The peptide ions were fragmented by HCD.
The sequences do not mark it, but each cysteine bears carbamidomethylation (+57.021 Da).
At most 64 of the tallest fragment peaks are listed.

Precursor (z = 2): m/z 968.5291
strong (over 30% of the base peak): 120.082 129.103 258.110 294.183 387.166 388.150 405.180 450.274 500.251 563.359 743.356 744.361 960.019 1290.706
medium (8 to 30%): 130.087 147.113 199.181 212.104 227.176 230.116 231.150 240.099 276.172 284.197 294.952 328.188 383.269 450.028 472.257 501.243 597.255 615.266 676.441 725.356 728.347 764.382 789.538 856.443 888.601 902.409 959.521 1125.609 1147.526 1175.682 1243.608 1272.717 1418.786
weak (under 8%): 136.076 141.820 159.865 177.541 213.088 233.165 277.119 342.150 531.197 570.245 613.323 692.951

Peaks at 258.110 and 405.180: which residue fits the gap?
Peak-to-peak difference 147.070; matches phenylalanine (F), residue mass 147.068.

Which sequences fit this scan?
QEFLKDGDDVIIIGVFK
P(correct): 99%

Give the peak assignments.
120.08,Imm-F
129.10,y1-18
130.09,y1-17
147.11,y1
199.18,int. II-28
227.18,int. II
230.12,a2
240.10,b2-18
258.11,b2
276.17,y2-18
277.12,int. EF
284.20,int. IIG
294.18,y2
328.19,int. DVI
383.27,int. IIGV
387.17,b3-18
388.15,b3-17
405.18,b3
450.27,y4
500.25,b4-18
501.24,b4-17
563.36,y5
676.44,y6
744.36,b6-17
789.54,y7
888.60,y8
959.52,precursor-18^2+
960.02,precursor-17^2+
1147.53,b10
1175.68,y11
1243.61,b11-17
1272.72,y12-18
1290.71,y12
1418.79,y13

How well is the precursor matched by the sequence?
We calculate m/z 968.5249, so the error is +4.3 ppm.

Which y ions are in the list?
y1, y2, y4, y5, y6, y7, y8, y11, y12 and y13.